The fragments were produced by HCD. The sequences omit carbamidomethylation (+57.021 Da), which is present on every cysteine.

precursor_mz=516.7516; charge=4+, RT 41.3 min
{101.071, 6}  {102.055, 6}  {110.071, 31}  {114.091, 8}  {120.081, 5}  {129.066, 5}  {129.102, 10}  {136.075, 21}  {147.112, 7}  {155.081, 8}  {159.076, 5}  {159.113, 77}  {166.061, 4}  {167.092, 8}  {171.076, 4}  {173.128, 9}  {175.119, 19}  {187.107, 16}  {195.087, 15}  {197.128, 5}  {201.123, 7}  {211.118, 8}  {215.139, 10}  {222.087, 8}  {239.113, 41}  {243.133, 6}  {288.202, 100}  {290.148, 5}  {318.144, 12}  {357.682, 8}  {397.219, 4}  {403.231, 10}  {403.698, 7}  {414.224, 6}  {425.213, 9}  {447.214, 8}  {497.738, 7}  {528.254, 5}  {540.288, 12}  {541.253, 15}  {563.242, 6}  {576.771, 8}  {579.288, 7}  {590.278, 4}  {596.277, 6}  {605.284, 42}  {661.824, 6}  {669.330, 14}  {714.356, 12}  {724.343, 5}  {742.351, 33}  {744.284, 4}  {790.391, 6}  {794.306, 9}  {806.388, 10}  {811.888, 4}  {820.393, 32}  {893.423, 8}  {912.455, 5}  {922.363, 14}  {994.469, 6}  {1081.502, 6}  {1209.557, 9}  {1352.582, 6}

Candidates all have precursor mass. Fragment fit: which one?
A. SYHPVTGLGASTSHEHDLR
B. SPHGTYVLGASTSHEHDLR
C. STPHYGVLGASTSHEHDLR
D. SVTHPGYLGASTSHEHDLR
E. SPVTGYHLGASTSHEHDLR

Option D, SVTHPGYLGASTSHEHDLR. Count the b and y ions that match: 20 for A, 19 for B, 19 for C, 24 for D and 20 for E.

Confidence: firm
Peak assignments:
288.202	y2
159.113	a2
605.284	y11^2
239.113	int. TH
742.351	b7
820.393	y15^2
110.071	immonium H
136.075	immonium Y
175.119	y1
187.107	b2
541.253	y9^2
669.330	y5
318.144	int. PGY
540.288	y4
714.356	a7
806.388	y6
403.231	y3
1209.557	y11
173.128	int. VT-CO
425.213	b4
893.423	y7
576.771	y10^2
447.214	y7^2
155.081	int. PG
211.118	int. TH-CO
497.738	y8^2
403.698	y6^2
201.123	int. VT
579.288	b6
596.277	y11-H2O^2
1081.502	y9
661.824	y12^2
101.071	int. GA-CO
102.055	immonium E
994.469	y8
912.455	b9
159.076	int. AS
724.343	b7-H2O
129.066	int. GA
290.148	b6^2
397.219	a4